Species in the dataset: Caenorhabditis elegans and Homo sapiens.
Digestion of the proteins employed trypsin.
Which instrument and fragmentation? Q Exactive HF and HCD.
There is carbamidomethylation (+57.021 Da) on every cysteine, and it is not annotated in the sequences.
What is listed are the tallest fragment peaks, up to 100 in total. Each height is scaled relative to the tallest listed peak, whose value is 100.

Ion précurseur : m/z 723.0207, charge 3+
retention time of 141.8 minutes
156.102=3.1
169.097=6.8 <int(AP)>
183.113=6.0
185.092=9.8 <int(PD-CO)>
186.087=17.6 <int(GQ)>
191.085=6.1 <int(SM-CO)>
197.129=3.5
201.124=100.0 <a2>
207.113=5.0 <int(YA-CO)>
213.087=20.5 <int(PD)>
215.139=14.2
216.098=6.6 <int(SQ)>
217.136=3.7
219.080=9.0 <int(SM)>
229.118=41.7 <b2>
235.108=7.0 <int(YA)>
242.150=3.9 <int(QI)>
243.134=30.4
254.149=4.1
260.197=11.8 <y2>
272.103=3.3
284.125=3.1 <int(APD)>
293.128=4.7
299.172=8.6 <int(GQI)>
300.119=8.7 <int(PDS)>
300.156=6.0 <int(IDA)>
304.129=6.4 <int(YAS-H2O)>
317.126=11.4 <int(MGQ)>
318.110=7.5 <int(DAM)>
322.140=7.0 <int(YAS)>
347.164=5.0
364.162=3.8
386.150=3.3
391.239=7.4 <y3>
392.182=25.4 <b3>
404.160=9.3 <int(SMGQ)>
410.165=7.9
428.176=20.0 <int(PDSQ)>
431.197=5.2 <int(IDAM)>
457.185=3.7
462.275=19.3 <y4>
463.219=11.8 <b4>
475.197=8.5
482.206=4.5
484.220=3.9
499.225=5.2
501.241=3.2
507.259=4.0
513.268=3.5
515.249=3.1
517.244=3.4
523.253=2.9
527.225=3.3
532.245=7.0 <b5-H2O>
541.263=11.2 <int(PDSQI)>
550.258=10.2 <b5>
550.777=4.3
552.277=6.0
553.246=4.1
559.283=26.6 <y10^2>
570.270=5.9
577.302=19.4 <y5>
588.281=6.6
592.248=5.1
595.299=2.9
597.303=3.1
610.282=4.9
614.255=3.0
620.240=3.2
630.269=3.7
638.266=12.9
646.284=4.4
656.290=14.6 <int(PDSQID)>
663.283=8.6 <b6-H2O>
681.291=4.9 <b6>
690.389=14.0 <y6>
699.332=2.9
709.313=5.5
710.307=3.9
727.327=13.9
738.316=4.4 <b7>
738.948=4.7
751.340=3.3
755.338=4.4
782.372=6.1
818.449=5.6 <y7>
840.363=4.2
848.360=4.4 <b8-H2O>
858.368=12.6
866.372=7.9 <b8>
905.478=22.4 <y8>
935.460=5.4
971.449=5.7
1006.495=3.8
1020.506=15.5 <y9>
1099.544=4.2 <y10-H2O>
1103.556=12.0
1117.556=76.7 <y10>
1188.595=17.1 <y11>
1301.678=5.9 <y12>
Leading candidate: DLYASMGQIAPDSQIDAMIK 99%
Modifications: none
Calculated mass: 2166.0337 Da
Mass error: +3.0 ppm
Bond coverage: 17 of 19